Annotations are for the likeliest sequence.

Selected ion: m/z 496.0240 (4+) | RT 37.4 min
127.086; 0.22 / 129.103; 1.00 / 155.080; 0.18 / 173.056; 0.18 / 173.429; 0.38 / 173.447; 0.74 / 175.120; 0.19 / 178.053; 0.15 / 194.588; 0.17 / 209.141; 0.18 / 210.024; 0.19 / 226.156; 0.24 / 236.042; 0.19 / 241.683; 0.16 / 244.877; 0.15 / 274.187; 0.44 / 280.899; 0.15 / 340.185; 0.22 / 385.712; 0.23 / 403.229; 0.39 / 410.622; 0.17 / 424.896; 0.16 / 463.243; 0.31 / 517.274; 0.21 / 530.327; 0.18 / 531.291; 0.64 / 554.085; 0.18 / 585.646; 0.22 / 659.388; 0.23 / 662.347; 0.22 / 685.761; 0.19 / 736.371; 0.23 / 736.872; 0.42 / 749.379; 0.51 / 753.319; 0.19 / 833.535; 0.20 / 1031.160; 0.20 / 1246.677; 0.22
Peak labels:
175.120	y1 +R
274.187	y2 +V
403.229	y3 +E
531.291	y4 +Q
659.388	y5 +K
736.371	y12++
385.712	y6-NH3++
340.185	int PEL
736.872	y12++ M+1
Candidates:
* KVGPKPELTEDQKQEVR - very likely
Mods: none; Molecular formula: C85H145N25O29; Theoretical neutral mass: 1980.0640 Da; Mass error: +1.5 ppm; Share of listed intensity explained: 29%; Backbone bonds with an ion: 6 of 16; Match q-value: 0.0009; Protein match: Centrin-1 (Cetn1, P41209); Location: 18-34; Taxon: Mus musculus; Observed mass: 1980.067 Da; Order taken from the database: K1-K5, P6-Q12

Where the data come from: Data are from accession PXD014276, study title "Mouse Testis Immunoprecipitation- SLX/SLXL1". The sample analysed here came from Mus musculus. The peptides come from proteins digested with trypsin. Method used for fragmentation: HCD.